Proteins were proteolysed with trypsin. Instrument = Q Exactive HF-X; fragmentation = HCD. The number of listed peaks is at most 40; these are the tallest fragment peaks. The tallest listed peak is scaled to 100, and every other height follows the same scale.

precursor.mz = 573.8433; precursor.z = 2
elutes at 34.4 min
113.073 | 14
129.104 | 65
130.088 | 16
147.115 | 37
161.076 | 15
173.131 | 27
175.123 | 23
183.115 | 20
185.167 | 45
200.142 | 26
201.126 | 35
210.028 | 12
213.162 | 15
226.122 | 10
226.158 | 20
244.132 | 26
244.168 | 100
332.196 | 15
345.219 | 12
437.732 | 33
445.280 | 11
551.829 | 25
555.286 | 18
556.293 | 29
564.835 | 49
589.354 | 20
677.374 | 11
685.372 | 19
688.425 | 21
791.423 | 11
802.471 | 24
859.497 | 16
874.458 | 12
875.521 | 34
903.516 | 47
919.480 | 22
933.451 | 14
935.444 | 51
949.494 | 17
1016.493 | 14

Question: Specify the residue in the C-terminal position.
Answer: K = lysine.

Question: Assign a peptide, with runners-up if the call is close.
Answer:
1. RGIYVVNTPK (99%)

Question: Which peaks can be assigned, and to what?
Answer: 129.104 is y1-H2O, 130.088 is y1-NH3, 147.115 is y1, 226.158 is y2-H2O, 244.168 is y2, 345.219 is y3, 564.835 is precursor-H2O²⁺, 589.354 is b5, 688.425 is b6, 802.471 is b7, 875.521 is a8, 903.516 is b8

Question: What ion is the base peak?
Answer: m/z 244.168 is due to y2, that is, the last 2 residues (PK), charge 1+.

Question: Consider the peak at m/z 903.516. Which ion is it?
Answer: Assignment for m/z 903.516: b8, i.e. the first 8 residues (RGIYVVNT), charge 1+.

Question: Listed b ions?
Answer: b5, b6, b7 and b8.

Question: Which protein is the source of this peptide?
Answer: Phosphoglycerate dehydrogenase (KII88_07140, A0AB35G0J6, Leuconostoc gelidum), residues 86 to 95 (other genes whose proteins hold it: 2).